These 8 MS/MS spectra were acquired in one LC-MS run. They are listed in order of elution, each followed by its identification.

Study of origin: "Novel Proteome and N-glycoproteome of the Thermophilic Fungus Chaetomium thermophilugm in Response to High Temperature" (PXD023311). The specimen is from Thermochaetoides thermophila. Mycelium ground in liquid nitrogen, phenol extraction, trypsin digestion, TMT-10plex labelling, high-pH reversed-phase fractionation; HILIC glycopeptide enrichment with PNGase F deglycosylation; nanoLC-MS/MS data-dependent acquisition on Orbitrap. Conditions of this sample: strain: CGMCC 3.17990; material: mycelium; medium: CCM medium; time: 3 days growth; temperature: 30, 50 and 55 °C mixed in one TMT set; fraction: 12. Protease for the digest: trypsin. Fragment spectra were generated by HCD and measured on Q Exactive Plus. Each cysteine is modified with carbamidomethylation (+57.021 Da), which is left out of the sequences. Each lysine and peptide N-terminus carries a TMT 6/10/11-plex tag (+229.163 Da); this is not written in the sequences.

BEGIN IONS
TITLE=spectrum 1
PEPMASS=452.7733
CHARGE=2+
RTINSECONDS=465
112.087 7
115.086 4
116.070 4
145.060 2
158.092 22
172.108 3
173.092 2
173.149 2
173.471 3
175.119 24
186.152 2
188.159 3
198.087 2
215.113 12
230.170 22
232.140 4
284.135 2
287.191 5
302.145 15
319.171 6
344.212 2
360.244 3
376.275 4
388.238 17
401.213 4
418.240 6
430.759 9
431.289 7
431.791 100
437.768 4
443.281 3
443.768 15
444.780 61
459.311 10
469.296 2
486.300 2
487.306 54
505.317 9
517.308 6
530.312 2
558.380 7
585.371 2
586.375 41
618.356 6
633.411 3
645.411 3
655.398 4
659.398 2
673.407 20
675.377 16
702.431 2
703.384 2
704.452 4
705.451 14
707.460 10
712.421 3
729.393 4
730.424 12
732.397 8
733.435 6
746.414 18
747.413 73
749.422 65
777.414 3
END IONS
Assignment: GTVVSGR
Confidence: near certain, 99%
Elemental formula: C35[13C]4H70N11[15N]O12 | Precursor error: -2.2 ppm | Source protein: Elongation factor Tu (CTHT_0065730, G0SGB5)
Peak annotations: 112.087 = imm(R-NH3) | 158.092 = y1-NH3 | 175.119 = y1 | 215.113 = y2-NH3 | 230.170 = whole tag | 232.140 = y2 | 287.191 = b1 | 302.145 = y3-NH3 | 319.171 = y3 | 360.244 = a2 | 388.238 = b2 | 401.213 = y4-NH3 | 418.240 = y4 | 443.768 = precursor-H2O²⁺ | 459.311 = a3 | 469.296 = b3-H2O | 487.306 = b3 | 517.308 = y5 | 558.380 = a4 | 586.375 = b4 | 618.356 = y6 | 645.411 = a5 | 655.398 = b5-H2O | 673.407 = b5 | 702.431 = a6 | 712.421 = b6-H2O | 730.424 = b6

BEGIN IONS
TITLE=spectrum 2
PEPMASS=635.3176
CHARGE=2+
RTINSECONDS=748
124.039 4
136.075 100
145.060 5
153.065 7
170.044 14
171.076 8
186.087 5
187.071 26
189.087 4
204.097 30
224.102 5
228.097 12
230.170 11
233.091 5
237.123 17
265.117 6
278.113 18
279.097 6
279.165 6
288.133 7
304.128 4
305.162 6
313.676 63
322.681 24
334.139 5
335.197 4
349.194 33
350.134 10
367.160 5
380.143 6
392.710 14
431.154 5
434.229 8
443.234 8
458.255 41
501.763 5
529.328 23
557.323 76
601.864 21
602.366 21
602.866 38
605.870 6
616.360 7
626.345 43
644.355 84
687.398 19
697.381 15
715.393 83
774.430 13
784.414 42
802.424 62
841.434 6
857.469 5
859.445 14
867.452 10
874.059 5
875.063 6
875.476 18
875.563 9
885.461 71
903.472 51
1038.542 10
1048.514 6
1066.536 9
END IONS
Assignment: GGNVSASTYNA
Confidence: near certain, 99%
Elemental formula: C50[13C]4H85N14[15N]O20 | Precursor error: +0.5 ppm | Source protein: 6-phosphogluconate dehydrogenase, decarboxylating (CTHT_0060270, G0SEZ8)
Peak annotations: 136.075 = imm(Y) | 171.076 = ST-H2O internal | 186.087 = y2-H2O | 187.071 = y2-NH3 | 189.087 = ST internal | 204.097 = y2 | 230.170 = whole tag | 237.123 = TY-CO internal | 265.117 = TY internal | 278.113 = YN internal | 350.134 = y3-NH3 | 367.160 = y3 | 458.255 = b3 | 529.328 = a4 | 557.323 = b4 | 616.360 = a5 | 626.345 = b5-H2O | 644.355 = b5 | 687.398 = a6 | 697.381 = b6-H2O | 715.393 = b6 | 774.430 = a7 | 784.414 = b7-H2O | 802.424 = b7 | 875.476 = a8 | 885.461 = b8-H2O | 903.472 = b8 | 1038.542 = a9 | 1048.514 = b9-H2O | 1066.536 = b9

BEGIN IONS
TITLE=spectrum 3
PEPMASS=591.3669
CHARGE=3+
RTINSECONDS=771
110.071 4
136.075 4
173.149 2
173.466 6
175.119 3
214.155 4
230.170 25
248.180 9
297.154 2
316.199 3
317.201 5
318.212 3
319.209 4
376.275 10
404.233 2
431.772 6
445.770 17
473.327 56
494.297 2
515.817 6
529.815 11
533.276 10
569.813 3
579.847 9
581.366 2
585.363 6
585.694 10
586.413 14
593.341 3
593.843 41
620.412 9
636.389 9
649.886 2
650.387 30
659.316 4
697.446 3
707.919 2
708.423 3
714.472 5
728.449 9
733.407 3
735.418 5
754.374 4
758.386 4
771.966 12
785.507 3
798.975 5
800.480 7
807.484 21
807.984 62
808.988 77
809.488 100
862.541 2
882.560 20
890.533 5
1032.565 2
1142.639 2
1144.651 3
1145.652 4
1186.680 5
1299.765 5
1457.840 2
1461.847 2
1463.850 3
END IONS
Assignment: SSEKPAQLPK
Confidence: near certain, 99%
Elemental formula: C71[13C]12H141N16[15N]3O22 | Precursor error: -1.3 ppm | Source protein: 3-keto-steroid reductase (CTHT_0040790, G0SA28)
Peak annotations: 230.170 = whole tag | 297.154 = PAQ internal | 317.201 = b1 | 376.275 = y1 | 404.233 = b2 | 445.770 = b4²⁺ | 473.327 = y2 | 494.297 = b5²⁺ | 529.815 = b6²⁺ | 533.276 = b3 | 585.363 = precursor-H2O³⁺ | 585.694 = precursor-NH3³⁺ | 586.413 = y3 | 593.843 = b7²⁺ | 620.412 = y7²⁺ | 650.387 = b8²⁺ | 697.446 = y4-NH3 | 714.472 = y4 | 728.449 = y9²⁺ | 785.507 = y5 | 862.541 = a4 | 882.560 = y6 | 890.533 = b4 | 1186.680 = b7 | 1299.765 = b8

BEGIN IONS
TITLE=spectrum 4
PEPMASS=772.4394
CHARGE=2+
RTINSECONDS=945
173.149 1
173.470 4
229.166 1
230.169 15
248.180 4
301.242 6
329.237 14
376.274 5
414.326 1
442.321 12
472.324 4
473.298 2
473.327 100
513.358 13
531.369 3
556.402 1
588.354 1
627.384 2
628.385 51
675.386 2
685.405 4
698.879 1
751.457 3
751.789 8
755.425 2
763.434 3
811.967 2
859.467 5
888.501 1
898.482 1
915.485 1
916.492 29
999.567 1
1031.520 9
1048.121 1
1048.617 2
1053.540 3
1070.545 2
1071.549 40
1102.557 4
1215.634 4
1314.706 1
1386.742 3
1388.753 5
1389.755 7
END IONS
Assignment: VLADGPSSDPK
Confidence: near certain, 99%
Elemental formula: C62[13C]8H116N14[15N]2O22 | Precursor error: -1.1 ppm | Source protein: 60S ribosomal protein L14-like protein (CTHT_0014490, G0S1R0)
Peak annotations: 230.169 = whole tag | 301.242 = a1 | 329.237 = b1 | 376.274 = y1 | 414.326 = a2 | 442.321 = b2 | 473.327 = y2 | 513.358 = b3 | 588.354 = y3 | 628.385 = b4 | 675.386 = y4 | 685.405 = b5 | 763.434 = precursor-H2O²⁺ | 859.467 = y6 | 898.482 = y7-H2O | 916.492 = y7 | 1031.520 = y8 | 1053.540 = b9-H2O | 1071.549 = b9 | 1102.557 = y9 | 1215.634 = y10

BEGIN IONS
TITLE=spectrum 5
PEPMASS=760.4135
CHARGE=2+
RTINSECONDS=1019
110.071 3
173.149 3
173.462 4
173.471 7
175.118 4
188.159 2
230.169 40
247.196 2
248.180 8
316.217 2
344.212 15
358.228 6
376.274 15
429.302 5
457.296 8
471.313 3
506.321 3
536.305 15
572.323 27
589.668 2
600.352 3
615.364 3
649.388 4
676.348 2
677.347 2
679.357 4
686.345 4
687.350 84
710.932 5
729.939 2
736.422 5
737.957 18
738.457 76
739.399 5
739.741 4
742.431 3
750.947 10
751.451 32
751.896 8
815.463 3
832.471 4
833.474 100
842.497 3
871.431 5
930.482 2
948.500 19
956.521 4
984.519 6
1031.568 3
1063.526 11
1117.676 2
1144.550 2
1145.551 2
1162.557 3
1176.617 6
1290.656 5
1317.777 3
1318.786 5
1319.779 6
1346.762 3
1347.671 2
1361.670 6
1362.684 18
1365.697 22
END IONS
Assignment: NIDDPSICK
Confidence: near certain, 99%
Elemental formula: C59[13C]8H112N14[15N]2O21S | Precursor error: +0.4 ppm | Source protein: Putative actin cortical patch component protein (CTHT_0046070, G0S9J1)
Peak annotations: 230.169 = whole tag | 316.217 = a1 | 344.212 = b1 | 376.274 = y1 | 429.302 = a2 | 457.296 = b2 | 536.305 = y2 | 572.323 = b3 | 649.388 = y3 | 687.350 = b4 | 736.422 = y4 | 751.896 = precursor-NH3²⁺ | 815.463 = y5-H2O | 833.474 = y5 | 871.431 = b6 | 930.482 = y6-H2O | 948.500 = y6 | 956.521 = a7 | 984.519 = b7 | 1063.526 = y7 | 1144.550 = b8 | 1145.551 = b8+i | 1176.617 = y8

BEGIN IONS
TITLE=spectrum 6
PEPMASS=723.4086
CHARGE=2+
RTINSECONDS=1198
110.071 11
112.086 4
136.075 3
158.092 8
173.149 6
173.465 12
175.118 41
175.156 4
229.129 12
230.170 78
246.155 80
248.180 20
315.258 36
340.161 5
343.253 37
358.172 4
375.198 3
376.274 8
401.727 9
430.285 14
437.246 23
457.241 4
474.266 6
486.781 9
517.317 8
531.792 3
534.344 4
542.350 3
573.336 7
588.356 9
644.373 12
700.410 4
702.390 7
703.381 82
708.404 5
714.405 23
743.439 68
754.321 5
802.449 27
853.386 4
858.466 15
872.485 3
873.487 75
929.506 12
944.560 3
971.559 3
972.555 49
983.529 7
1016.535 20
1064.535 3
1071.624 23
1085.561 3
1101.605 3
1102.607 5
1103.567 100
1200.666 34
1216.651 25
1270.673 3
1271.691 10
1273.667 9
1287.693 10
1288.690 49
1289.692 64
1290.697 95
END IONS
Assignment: ISSADVAVVEAR
Confidence: near certain, 99%
Elemental formula: C59[13C]4H109N16[15N]O21 | Precursor error: -4.3 ppm | Source protein: Eukaryotic translation initiation factor 3 subunit B (PRT1, G0RXS6)
Peak annotations: 112.086 = imm(R-NH3) | 158.092 = y1-NH3 | 175.118 = y1 | 229.129 = y2-NH3 | 230.170 = whole tag | 246.155 = y2 | 315.258 = a1 | 343.253 = b1 | 358.172 = y3-NH3 | 375.198 = y3 | 430.285 = b2 | 457.241 = y4-NH3 | 474.266 = y4 | 517.317 = b3 | 573.336 = y5 | 588.356 = b4 | 644.373 = y6 | 703.381 = b5 | 714.405 = precursor-H2O²⁺ | 743.439 = y7 | 802.449 = b6 | 858.466 = y8 | 873.487 = b7 | 929.506 = y9 | 944.560 = a8 | 972.555 = b8 | 1016.535 = y10 | 1071.624 = b9 | 1085.561 = y11-H2O | 1103.567 = y11 | 1200.666 = b10 | 1271.691 = b11

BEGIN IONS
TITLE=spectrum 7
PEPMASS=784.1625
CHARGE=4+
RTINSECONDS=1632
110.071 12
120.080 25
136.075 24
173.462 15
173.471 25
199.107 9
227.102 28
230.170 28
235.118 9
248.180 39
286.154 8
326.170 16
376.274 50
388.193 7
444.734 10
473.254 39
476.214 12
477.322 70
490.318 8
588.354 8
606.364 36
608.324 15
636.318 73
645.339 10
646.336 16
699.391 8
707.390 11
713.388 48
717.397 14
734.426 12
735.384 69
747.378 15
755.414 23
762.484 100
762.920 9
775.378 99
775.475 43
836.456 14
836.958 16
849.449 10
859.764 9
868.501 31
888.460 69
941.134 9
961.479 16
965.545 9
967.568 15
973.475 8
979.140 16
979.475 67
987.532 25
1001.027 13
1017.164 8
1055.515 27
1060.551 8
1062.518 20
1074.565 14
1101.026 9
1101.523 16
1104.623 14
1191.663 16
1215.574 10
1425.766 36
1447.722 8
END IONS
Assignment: GSNTGELVFDNVFVPHSHVLGPVNGGVR
Confidence: very likely, 90%
Elemental formula: C137[13C]4H218N39[15N]O41 | Precursor error: -3.1 ppm | Source protein: Isovaleryl-CoA dehydrogenase-like protein (CTHT_0013310, G0S1E5)
Peak annotations: 110.071 = imm(H) | 120.080 = imm(F) | 230.170 = whole tag | 476.214 = VFDN internal | 646.336 = b5 | 713.388 = y14²⁺ | 747.378 = a6 | 755.414 = y8 | 762.920 = y15²⁺ | 775.378 = b6 | 836.456 = y16²⁺ | 836.958 = y16²⁺+i | 868.501 = y9 | 888.460 = b7 | 967.568 = y10 | 987.532 = b8 | 1104.623 = y11 | 1191.663 = y12 | 1425.766 = y14

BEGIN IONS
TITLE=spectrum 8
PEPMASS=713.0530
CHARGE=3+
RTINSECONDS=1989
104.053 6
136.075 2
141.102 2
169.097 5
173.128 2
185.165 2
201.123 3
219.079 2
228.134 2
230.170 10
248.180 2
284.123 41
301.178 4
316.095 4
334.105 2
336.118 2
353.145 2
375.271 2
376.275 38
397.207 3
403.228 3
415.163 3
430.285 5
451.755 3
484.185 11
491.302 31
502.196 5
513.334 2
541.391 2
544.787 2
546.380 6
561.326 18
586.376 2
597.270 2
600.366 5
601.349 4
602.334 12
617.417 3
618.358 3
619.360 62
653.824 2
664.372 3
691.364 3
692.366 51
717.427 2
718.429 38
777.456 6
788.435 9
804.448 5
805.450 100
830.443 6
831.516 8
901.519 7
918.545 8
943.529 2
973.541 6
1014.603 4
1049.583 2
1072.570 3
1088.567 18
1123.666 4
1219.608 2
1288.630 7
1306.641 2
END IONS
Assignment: SLMMLPADMSLVQDK
Confidence: near certain, 99%
Elemental formula: C87[13C]8H163N19[15N]2O27S3 | Precursor error: -1.3 ppm | Source protein: Peroxidase (CTHT_0054130, G0SBM7)
Peak annotations: 104.053 = imm(M) | 141.102 = PA-CO internal | 169.097 = PA internal | 173.128 = SL-CO internal | 201.123 = SL internal | 219.079 = MS internal | 228.134 = VQ internal | 230.170 = whole tag | 284.123 = PAD internal | 301.178 = y3-H2O²⁺ | 316.095 = DMS-H2O internal | 334.105 = DMS internal | 376.275 = y1 | 397.207 = LPAD internal | 415.163 = PADM internal | 430.285 = b2 | 491.302 = y2 | 502.196 = PADMS internal | 561.326 = b3 | 601.349 = y3-H2O | 602.334 = y3-NH3 | 619.360 = y3 | 664.372 = a4 | 692.366 = b4 | 718.429 = y4 | 777.456 = a5 | 805.450 = b5 | 831.516 = y5 | 901.519 = y6-NH3 | 918.545 = y6 | 973.541 = b7 | 1049.583 = y7 | 1088.567 = b8 | 1219.608 = b9 | 1288.630 = b10-H2O | 1306.641 = b10
Looks chimeric with: GSLVEDIEIGDYAGIK (3+), giving 546.380 = y3 | 586.376 = b4 | 617.417 = y4 | 830.443 = b6 | 943.529 = b7 | 1072.570 = b8